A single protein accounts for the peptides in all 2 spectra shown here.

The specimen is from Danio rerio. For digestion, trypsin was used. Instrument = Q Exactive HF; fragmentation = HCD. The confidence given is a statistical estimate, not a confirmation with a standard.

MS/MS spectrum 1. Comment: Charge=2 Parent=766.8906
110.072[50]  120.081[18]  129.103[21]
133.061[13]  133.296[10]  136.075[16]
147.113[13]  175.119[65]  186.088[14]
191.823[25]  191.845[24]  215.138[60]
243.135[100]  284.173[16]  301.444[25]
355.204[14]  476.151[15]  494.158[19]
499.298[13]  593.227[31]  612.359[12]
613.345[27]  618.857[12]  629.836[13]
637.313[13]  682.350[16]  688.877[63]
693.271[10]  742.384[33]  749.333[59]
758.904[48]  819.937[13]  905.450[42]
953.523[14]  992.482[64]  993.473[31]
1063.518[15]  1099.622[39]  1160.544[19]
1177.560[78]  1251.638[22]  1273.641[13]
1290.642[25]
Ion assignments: 133.061 -> y1; 499.298 -> y4; 613.345 -> y5; 742.384 -> y6; 905.450 -> y7; 992.482 -> y8; 1177.560 -> y10; 1290.642 -> y11; 243.135 -> b2; 1160.544 -> y10-NH3; 637.313 -> y11-NH3^2; 215.138 -> a2; 186.088 -> int GQ; 136.075 -> immonium Y
Candidates:
1. IEIGQSYENRPLN (very high)

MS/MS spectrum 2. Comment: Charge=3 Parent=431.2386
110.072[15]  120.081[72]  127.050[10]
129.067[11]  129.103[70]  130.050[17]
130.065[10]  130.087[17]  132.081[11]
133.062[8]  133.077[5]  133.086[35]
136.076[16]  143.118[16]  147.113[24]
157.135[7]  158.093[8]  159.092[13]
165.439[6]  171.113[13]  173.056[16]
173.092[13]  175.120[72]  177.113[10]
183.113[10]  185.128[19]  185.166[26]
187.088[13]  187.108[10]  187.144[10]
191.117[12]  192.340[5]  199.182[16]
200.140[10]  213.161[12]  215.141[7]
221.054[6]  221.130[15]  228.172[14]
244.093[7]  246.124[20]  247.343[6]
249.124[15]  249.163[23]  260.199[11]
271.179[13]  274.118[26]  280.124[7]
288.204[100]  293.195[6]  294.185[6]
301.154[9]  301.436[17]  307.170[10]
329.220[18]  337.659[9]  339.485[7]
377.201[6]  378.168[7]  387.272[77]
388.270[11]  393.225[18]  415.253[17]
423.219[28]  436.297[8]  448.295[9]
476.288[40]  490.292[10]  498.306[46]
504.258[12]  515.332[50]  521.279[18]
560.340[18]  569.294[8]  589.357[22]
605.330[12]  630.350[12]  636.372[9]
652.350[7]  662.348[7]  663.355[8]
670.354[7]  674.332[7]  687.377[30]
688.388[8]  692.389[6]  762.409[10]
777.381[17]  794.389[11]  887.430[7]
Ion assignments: 175.120 -> y1; 288.204 -> y2; 387.272 -> y3; 515.332 -> y4; 687.377 -> y6; 228.172 -> b2; 329.220 -> b3; 476.288 -> b4; 605.330 -> b5; 662.348 -> b6; 777.381 -> b7; 158.093 -> y1-NH3; 271.179 -> y2-NH3; 498.306 -> y4-NH3; 307.170 -> y5-NH3^2; 670.354 -> y6-NH3; 887.430 -> b8-H2O; 448.295 -> a4; 378.168 -> int TFE; 120.081 -> immonium F
Candidates:
1. KVTFEGDQVLR (very high)

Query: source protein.
Carboxypeptidase A1 (cpa1, Q4VBJ2).

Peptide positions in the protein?
KVTFEGDQVLR (17-27), IEIGQSYENRPLN (146-158).

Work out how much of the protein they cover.
6% of the sequence (24 out of 418 residues).